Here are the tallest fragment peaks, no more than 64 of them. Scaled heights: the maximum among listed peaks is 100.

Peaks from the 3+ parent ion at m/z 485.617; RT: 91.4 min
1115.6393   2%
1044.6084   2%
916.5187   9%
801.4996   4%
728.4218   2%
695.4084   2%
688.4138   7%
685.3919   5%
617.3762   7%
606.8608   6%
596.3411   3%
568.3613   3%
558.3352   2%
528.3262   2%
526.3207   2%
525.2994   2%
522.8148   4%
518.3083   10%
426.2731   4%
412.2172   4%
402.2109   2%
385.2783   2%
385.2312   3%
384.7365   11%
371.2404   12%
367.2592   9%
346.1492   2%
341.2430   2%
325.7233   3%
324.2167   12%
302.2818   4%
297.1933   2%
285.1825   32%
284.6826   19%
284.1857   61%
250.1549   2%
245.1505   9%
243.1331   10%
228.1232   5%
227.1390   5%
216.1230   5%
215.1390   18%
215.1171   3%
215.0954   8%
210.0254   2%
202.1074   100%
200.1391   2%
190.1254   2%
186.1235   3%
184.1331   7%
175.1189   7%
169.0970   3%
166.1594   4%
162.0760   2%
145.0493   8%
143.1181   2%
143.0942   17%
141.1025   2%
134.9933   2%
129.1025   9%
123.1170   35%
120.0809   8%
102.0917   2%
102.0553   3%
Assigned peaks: 102.0553 is immonium E, 120.0809 is immonium F, 175.1189 is y1, 186.1235 is y3^2+, 215.1390 is a2, 243.1331 is b2, 297.1933 is int. PAK, 371.2404 is y3, 412.2172 is int. PAKD, 518.3083 is y4, 522.8148 is y9^2+, 525.2994 is int. PAKDL, 558.3352 is y10^2+, 596.3411 is int. PAKDLA, 606.8608 is y11^2+, 617.3762 is y5, 688.4138 is y6, 801.4996 is y7, 916.5187 is y8, 1044.6084 is y9, 1115.6393 is y10
Call: LEPAKDLAVFPVR - secure
PTMs: none
Formula: C68H111N17O18
Monoisotopic mass: 1453.8293 Da
Intensity explained: 23%
Species: Ectocarpus siliculosus
Order not shown by the fragments: L1-E2, P11-V12

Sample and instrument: Sample: Ectocarpus siliculosus. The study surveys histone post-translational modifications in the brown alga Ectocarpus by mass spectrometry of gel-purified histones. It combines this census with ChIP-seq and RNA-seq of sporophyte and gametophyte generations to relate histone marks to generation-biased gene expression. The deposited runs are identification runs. Recorded for this sample: strain: Ec32; material: histones from isolated nuclei; extract: acid-extracted histones, SDS-PAGE gel band, protease digest. Digested with trypsin. Fragmentation was carried out by HCD, with Q Exactive HF-X as the instrument.